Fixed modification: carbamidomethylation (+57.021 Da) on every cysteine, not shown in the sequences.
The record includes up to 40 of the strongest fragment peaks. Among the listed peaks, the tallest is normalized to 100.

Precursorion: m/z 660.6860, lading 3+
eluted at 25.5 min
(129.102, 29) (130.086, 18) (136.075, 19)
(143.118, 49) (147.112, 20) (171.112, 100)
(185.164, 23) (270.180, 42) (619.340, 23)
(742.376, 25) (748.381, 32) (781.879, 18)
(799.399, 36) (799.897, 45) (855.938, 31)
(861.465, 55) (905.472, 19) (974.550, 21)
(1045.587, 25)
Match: VAVLNYQM(+15.99)ALLESDAAKK
Posterior probability: 0.99
Elemental formula: C87H146N22O28S | Calculated monoisotopic mass: 1979.0398 Da | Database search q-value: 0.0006 | Observed mass: 1979.036 Da | Residues whose order the peaks leave open: V1-A2, Y6-M8, S13-K17
Fragment ions: 129.10 [y1-H2O], 130.09 [y1-NH3], 136.08 [immonium Y], 143.12 [a2], 147.11 [y1], 171.11 [b2], 270.18 [b3], 619.34 [y6], 742.38 [y13++], 748.38 [y7], 799.40 [y14++], 799.90 [y14++ isotope], 855.94 [y15++], 861.47 [y8], 905.47 [y16++], 974.55 [y9], 1045.59 [y10]

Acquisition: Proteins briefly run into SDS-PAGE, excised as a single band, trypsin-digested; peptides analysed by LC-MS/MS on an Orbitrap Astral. Sample conditions: material: biological traces on historical clothing; extract: SDS-PAGE single band, trypsin digest. The sample was digested using trypsin. The experiment used Orbitrap Astral as its mass spectrometer.